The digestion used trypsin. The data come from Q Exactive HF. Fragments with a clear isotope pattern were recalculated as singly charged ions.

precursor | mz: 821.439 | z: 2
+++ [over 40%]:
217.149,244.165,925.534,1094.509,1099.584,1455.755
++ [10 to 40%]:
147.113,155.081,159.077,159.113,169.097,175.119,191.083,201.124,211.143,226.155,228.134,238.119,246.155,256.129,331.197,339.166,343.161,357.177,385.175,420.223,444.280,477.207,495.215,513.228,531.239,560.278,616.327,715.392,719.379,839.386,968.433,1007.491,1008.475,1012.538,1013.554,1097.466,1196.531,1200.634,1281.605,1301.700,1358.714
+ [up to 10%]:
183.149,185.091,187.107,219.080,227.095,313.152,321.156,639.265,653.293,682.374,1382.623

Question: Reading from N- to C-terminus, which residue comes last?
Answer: Lysine, K.

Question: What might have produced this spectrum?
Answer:
1. SVPGTTSSPLVGDISPK | 99%

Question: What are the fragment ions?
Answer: 147.113 -> y1 | 159.113 -> a2 | 169.097 -> b2-H2O | 187.107 -> b2 | 226.155 -> y2-H2O | 238.119 -> internal PGT-H2O | 244.165 -> y2 | 256.129 -> internal PGT | 331.197 -> y3 | 357.177 -> internal PGTT | 444.280 -> y4 | 531.239 -> internal PGTTSS | 616.327 -> y6 | 715.392 -> y7 | 719.379 -> y15-H2O(2+) | 925.534 -> y9 | 1099.584 -> y11 | 1200.634 -> y12 | 1301.700 -> y13 | 1358.714 -> y14 | 1455.755 -> y15